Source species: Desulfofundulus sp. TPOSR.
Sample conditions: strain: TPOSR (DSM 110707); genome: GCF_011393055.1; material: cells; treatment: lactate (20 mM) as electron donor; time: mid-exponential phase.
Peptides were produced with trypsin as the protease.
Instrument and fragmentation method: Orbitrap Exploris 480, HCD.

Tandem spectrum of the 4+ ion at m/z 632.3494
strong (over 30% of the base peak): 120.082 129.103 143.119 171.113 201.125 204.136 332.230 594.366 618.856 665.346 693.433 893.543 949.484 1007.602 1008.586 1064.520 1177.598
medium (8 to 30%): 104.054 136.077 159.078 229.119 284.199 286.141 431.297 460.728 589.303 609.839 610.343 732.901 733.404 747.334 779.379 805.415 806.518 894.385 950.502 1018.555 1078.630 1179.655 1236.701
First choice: IGLFSKDMGIDLGTANSLVYVKGK (confident, 99%)
Modified residues: none | Molecular formula: C114H188N28O34S | Mass error: +4.8 ppm | Cleavages seen: 15 of 23 | Order not shown by the fragments: I1-G2, F4-G9, G13-T14, G23-K24
Matched peaks: 104.054 (imm M) | 120.082 (imm F) | 129.103 (y1-H2O) | 136.077 (imm Y) | 143.119 (a2) | 159.078 (int(GT)) | 171.113 (b2) | 201.125 (int(SL)) | 204.136 (y2) | 229.119 (int(ID)) | 284.199 (b3) | 286.141 (int(GID)) | 332.230 (y3) | 431.297 (y4) | 589.303 (b11^2) | 594.366 (y5) | 610.343 (y12-NH3^2) | 618.856 (y12^2) | 665.346 (b13-H2O^2) | 693.433 (y6) | 732.901 (y14^2) | 733.404 (y14^2+i) | 806.518 (y7) | 893.543 (y8) | 949.484 (b9) | 1007.602 (y9) | 1078.630 (y10) | 1177.598 (b11) | 1236.701 (y12)